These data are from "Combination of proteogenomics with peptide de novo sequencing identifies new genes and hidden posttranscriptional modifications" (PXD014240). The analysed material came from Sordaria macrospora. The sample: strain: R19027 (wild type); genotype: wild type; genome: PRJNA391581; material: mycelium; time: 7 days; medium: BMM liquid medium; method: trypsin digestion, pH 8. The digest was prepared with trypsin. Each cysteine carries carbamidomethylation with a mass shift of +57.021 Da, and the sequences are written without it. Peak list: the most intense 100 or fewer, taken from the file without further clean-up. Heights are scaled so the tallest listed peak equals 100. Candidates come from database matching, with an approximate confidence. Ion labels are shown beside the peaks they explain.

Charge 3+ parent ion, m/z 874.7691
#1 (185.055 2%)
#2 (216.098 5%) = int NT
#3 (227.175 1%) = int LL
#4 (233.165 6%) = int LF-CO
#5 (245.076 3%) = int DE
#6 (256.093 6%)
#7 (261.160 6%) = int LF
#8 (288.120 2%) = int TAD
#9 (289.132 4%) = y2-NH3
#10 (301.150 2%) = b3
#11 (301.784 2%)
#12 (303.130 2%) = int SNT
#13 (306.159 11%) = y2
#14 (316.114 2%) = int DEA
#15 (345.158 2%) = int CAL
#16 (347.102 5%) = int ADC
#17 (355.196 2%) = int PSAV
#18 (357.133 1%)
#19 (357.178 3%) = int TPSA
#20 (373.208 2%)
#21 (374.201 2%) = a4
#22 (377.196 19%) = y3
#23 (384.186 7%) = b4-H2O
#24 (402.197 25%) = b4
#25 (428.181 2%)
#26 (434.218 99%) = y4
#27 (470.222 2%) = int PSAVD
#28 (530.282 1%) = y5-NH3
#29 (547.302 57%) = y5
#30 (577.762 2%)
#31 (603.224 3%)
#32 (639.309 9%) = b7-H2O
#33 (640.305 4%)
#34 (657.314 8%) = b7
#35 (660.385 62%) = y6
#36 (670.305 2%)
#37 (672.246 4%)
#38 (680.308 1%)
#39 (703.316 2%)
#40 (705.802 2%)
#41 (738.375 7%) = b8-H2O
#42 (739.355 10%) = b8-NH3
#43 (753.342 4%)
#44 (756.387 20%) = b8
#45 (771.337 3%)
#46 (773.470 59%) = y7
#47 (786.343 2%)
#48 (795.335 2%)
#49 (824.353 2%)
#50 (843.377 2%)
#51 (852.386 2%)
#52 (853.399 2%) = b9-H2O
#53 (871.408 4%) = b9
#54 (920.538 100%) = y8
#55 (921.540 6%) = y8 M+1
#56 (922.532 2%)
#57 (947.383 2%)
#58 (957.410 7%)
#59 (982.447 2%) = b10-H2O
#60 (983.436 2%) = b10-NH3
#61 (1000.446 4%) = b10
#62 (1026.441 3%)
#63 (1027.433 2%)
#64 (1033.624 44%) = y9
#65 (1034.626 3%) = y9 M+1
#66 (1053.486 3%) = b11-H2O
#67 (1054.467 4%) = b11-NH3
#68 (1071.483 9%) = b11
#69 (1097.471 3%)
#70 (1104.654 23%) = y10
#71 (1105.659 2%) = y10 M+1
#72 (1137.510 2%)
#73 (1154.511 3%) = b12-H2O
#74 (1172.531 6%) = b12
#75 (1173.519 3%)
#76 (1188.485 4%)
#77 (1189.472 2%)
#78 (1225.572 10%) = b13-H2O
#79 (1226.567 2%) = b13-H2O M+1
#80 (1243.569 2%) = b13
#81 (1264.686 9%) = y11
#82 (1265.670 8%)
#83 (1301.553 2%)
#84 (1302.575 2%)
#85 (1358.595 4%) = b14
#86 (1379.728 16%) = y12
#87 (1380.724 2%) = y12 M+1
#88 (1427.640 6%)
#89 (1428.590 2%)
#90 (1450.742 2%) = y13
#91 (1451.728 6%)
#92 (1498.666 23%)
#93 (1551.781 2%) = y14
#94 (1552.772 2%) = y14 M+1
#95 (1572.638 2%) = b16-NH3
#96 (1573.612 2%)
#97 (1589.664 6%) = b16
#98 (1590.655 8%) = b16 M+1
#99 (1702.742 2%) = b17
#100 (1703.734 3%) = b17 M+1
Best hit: VSNTPSAVDEATADCALFLLLGAMR
Assignment confidence: very high, 99%
Runners-up: -
Mods: only the fixed ones
Elemental formula: C112H184N30O38S2
Theoretical neutral mass: 2621.2829 Da
Precursor mass error: +1.0 ppm
Intensity explained: 85%
Neutral mass: 2621.285 Da